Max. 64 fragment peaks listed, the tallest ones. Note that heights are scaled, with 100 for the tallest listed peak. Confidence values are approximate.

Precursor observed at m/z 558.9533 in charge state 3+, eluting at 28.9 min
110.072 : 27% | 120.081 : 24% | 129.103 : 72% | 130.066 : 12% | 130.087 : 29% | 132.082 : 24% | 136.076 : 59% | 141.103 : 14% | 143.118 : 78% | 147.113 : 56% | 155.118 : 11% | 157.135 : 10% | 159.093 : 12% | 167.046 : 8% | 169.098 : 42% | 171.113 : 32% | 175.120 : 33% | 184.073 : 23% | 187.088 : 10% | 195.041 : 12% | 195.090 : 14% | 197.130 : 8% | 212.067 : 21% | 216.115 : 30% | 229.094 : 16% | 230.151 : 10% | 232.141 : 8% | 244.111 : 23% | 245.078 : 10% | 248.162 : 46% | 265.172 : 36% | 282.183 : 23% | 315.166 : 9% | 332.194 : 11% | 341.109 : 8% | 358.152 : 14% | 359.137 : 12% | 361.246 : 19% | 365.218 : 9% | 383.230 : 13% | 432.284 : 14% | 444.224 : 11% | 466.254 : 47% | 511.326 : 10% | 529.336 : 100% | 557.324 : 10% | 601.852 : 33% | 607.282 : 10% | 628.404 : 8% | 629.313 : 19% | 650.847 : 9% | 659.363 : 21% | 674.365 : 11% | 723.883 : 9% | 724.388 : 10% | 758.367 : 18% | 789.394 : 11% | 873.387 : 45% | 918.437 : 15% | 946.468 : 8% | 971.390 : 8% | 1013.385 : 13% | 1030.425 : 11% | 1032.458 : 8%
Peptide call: NNEDYRSPAVPALTK [very strong, 99%]
Elemental formula: C72H115N21O25
Share of listed intensity explained: 46%
Backbone bonds with an ion: 9 of 14
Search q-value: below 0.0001
Neutral mass: 1673.838 Da
Peak identities:
110.072 : 27% "?" | 120.081 : 24% "?" | 129.103 : 72% "y1-18" | 130.066 : 12% "?" | 130.087 : 29% "y1-17" | 132.082 : 24% "?" | 136.076 : 59% "imm Y" | 141.103 : 14% "?" | 143.118 : 78% "?" | 147.113 : 56% "y1" | 155.118 : 11% "?" | 157.135 : 10% "?" | 159.093 : 12% "?" | 167.046 : 8% "?" | 169.098 : 42% "?" | 171.113 : 32% "?" | 175.120 : 33% "?" | 184.073 : 23% "?" | 187.088 : 10% "?" | 195.041 : 12% "?" | 195.090 : 14% "?" | 197.130 : 8% "?" | 212.067 : 21% "b2-17" | 216.115 : 30% "?" | 229.094 : 16% "b2" | 230.151 : 10% "y2-18" | 232.141 : 8% "?" | 244.111 : 23% "?" | 245.078 : 10% "?" | 248.162 : 46% "y2" | 265.172 : 36% "y5(2+)" | 282.183 : 23% "internal-PAL" | 315.166 : 9% "?" | 332.194 : 11% "?" | 341.109 : 8% "b3-17" | 358.152 : 14% "?" | 359.137 : 12% "?" | 361.246 : 19% "y3" | 365.218 : 9% "internal-PAVP" | 383.230 : 13% "internal-PALT" | 432.284 : 14% "y4" | 444.224 : 11% "?" | 466.254 : 47% "?" | 511.326 : 10% "y5-18" | 529.336 : 100% "y5" | 557.324 : 10% "?" | 601.852 : 33% "y11(2+)" | 607.282 : 10% "?" | 628.404 : 8% "y6" | 629.313 : 19% "?" | 650.847 : 9% "y12-17(2+)" | 659.363 : 21% "y12(2+)" | 674.365 : 11% "?" | 723.883 : 9% "y13(2+)" | 724.388 : 10% "y13(2+) isotope" | 758.367 : 18% "?" | 789.394 : 11% "?" | 873.387 : 45% "?" | 918.437 : 15% "?" | 946.468 : 8% "?" | 971.390 : 8% "?" | 1013.385 : 13% "?" | 1030.425 : 11% "b9-17" | 1032.458 : 8% "?"

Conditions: The protein sample was treated with trypsin for digestion. Fragmentation by HCD.